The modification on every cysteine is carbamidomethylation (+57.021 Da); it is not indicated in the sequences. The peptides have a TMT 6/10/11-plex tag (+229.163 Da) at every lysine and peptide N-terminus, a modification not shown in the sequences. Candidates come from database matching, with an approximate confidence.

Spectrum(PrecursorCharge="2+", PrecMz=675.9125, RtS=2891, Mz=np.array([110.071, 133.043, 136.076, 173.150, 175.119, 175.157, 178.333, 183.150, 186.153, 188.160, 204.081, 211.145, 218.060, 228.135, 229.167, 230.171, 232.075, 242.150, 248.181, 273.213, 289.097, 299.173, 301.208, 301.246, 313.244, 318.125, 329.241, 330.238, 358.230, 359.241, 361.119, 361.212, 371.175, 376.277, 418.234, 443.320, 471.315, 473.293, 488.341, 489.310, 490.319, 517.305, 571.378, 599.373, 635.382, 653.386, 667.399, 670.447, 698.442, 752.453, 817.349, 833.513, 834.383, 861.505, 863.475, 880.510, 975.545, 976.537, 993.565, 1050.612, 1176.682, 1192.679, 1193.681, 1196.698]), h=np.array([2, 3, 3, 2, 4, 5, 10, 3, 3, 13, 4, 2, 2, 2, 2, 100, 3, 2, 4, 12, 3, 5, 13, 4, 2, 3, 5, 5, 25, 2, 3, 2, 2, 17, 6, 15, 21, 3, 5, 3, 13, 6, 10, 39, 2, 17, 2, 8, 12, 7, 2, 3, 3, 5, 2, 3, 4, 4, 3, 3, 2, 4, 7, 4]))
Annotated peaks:
y1 +K 376.28
y2 +N 490.32
y3 +Y 653.39
y4 +V 752.45
y5 +Q 880.51
y7 +GL 1050.61
b1 +A 301.21
b2 +G 358.23
b3 +L 471.32
b4 +Q 599.37
b5 +V 698.44
b6 +Y 861.51
b7 +N 975.55
y2-NH3 473.29
y7-NH3++ 517.31
a1 273.21
a2 330.24
a3 443.32
a4 571.38
a5 670.45
a6 833.51
precursor-NH3++ 667.40
int. QV 228.14
int. LQ 242.15
int. GLQ 299.17
imm. Y 136.08
intact tag 230.17
Shortlist:
  AGLQVYNK (almost certain, 99%)
Mods: only the fixed ones
Chemical formula: C56[13C]8H105N13[15N]2O16
Theoretical neutral mass: 1349.8073 Da
Bond coverage: 7 of 7
Species: Homo sapiens
Stretches of unproven order: none

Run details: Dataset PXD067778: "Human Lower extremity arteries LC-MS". Derived from Homo sapiens. Sample details: material: lower extremity artery. The protease used was trypsin. The instrument was TripleTOF 5600, and the fragmentation method was HCD.